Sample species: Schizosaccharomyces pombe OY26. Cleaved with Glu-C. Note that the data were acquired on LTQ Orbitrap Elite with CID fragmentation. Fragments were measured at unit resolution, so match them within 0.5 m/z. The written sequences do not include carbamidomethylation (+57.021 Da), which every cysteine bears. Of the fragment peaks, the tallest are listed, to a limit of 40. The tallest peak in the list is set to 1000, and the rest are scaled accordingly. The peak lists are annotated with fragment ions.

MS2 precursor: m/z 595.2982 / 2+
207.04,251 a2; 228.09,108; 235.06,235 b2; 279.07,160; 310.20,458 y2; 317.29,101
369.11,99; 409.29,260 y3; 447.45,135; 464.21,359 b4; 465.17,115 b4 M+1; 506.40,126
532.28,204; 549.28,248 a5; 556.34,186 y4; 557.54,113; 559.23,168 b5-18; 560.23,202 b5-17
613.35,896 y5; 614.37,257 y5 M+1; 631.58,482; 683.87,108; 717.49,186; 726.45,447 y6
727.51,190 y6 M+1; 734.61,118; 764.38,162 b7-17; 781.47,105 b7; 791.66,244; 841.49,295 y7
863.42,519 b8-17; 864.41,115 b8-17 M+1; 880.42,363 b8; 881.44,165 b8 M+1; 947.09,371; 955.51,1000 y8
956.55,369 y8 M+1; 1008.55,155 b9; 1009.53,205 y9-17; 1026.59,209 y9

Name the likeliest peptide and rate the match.
YANDIGFVKY (almost certain)